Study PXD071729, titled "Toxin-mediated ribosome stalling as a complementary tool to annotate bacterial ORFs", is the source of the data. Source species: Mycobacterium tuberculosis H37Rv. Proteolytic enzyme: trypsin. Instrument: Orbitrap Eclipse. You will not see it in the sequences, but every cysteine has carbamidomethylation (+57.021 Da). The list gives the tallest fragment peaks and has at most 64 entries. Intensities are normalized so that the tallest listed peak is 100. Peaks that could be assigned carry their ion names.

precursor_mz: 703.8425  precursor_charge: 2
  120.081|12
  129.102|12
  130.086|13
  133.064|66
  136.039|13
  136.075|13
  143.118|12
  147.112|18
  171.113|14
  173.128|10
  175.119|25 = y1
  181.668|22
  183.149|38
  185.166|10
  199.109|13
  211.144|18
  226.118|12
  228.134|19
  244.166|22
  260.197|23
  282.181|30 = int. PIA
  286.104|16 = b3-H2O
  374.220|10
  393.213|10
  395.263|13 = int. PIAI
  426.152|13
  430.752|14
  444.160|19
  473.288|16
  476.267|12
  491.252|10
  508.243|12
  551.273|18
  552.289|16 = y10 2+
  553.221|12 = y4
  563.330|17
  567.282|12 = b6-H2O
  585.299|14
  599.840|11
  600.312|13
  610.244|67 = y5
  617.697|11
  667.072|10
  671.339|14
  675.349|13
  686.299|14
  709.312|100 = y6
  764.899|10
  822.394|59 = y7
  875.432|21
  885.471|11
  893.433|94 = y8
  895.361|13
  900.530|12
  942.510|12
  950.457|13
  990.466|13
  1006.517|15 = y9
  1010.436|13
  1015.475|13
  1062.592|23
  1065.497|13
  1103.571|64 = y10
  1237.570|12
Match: SSEPIAIVGMSCR
Match confidence: very high, 99%
Alternatives: none
Modified residues: only the fixed ones; Formula: C57H99N17O20S2; Monoisotopic mass: 1405.6694 Da; Intensity explained: 40%; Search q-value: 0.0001; Organism: Mycobacterium tuberculosis; Neutral mass: 1405.670 Da